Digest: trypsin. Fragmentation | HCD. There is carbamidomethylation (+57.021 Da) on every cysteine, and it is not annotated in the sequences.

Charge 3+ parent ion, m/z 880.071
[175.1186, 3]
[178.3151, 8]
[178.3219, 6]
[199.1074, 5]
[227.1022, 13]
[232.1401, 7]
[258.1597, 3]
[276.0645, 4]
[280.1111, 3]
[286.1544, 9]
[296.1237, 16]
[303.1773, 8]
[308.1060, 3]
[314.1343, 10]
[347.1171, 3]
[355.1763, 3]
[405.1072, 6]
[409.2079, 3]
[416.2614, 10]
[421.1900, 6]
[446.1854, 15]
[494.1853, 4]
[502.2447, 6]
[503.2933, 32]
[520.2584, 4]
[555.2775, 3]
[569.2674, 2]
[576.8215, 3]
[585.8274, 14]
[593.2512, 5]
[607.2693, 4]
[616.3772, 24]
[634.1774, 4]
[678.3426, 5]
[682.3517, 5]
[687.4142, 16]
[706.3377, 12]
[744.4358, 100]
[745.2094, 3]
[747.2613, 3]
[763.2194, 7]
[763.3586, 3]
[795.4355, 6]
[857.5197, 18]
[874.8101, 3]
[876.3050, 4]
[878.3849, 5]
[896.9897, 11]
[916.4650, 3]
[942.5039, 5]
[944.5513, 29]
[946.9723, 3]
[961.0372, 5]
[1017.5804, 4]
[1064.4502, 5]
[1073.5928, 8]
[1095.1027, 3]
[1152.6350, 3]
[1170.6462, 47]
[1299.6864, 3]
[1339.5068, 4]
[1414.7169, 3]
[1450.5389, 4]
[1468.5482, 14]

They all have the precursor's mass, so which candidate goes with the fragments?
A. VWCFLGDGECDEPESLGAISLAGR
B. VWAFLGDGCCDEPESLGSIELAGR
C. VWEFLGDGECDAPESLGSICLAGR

Best fit: A
Match counts for b and y ions: 24 for A, 5 for B and 5 for C.

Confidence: near certain, 99%
Marked peaks: 175.1186 [y1], 232.1401 [y2], 303.1773 [y3], 416.2614 [y4], 503.2933 [y5], 616.3772 [y6], 687.4142 [y7], 744.4358 [y8], 857.5197 [y9], 944.5513 [y10], 1073.5928 [y11], 1170.6462 [y12], 585.8274 [y12^2+], 1299.6864 [y13], 1414.7169 [y14], 286.1544 [b2], 446.1854 [b3], 593.2512 [b4], 706.3377 [b5], 763.3586 [b6], 878.3849 [b7], 1064.4502 [b9], 1339.5068 [b11], 1468.5482 [b12], 1152.6350 [y12-18], 576.8215 [y12-18^2+], 1450.5389 [b12-18], 258.1597 [a2], 678.3426 [a5], 199.1074 [internal-EP-28], 227.1022 [internal-EP], 276.0645 [internal-CD], 280.1111 [internal-CF-28], 296.1237 [internal-PES-18], 308.1060 [internal-CF], 314.1343 [internal-PES], 347.1171 [internal-WC], 405.1072 [internal-ECD], 421.1900 [internal-CFL], 494.1853 [internal-WCF], 555.2775 [internal-PESLGA], 607.2693 [internal-WCFL]